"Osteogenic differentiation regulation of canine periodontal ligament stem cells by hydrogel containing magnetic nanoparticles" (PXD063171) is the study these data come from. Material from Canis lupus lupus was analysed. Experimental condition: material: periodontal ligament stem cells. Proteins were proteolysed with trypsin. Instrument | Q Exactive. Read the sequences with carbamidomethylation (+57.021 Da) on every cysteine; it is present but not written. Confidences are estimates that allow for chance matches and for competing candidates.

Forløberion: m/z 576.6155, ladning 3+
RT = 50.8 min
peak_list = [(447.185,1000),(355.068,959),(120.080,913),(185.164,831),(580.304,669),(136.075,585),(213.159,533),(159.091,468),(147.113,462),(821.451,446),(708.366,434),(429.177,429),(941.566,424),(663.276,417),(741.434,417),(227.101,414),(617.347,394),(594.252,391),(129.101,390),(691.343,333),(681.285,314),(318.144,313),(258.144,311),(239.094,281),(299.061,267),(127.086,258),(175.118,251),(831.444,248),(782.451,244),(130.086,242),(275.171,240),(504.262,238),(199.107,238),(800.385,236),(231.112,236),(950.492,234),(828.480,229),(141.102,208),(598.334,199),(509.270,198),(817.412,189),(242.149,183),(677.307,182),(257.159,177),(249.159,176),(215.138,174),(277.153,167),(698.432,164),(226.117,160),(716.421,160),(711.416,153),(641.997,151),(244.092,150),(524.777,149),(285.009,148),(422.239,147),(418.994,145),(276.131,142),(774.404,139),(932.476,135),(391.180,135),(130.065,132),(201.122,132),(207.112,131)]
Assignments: y1 147.113 | y2 275.171 | y3 422.239 | y4 509.270 | y5 580.304 | y6 708.366 | y7 821.451 | y8 950.492 | b2 231.112 | b3 318.144 | b4 447.185 | b5 594.252 | b6 681.285 | y1-H2O 129.101 | y1-NH3 130.086 | y2-H2O 257.159 | y2-NH3 258.144 | y6-NH3 691.343 | y8-H2O 932.476 | b4-H2O 429.177 | b6-H2O 663.276 | internal-PE-CO 199.107 | internal-PE 227.101 | internal-LQ 242.149 | internal-FQ 276.131 | imm. F 120.080
Putative peptide: [Delta:H(2)C(2)]-FGSEFSPELQASFQK (0.90)
Mods: an acetaldehyde adduct on the N-terminus; Calculated monoisotopic mass: 1726.8203 Da; Species: Bos taurus; Order not fixed by the main ion series: F1-G2